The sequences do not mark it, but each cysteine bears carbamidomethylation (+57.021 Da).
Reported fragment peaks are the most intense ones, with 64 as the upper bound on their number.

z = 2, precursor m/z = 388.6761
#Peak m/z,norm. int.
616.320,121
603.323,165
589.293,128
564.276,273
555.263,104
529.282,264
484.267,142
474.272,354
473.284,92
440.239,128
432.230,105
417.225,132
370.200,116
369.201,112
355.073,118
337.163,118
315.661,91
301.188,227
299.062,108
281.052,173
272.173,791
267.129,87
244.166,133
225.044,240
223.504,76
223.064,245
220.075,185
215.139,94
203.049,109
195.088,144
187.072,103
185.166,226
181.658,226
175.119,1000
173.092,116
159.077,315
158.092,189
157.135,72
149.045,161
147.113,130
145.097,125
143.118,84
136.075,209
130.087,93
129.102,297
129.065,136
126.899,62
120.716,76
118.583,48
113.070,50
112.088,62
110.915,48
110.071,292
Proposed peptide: CSPMGPK 0.90
PTMs: only the fixed ones
Monoisotopic mass: 775.3357 Da
Precursor error: +2.5 ppm
Bond coverage: 6 of 6
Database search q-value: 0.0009
Residues whose order the peaks leave open: none
Matched peaks: {"129.102": "y1-H2O", "130.087": "y1-NH3", "147.113": "y1", "220.075": "a2", "244.166": "y2", "301.188": "y3", "432.230": "y4", "529.282": "y5", "616.320": "y6"}
Probably co-isolated: GHAAVAVDAGHR, charge 3, m/z 387.54; its peaks: y1 175.119, b2 195.088, b4 337.163, y3 369.201, y4 440.239, y5 555.263

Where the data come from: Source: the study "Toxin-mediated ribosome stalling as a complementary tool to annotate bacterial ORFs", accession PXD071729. The analysed material came from Mycobacterium tuberculosis H37Rv. The sample was digested using trypsin. Acquired on Orbitrap Eclipse.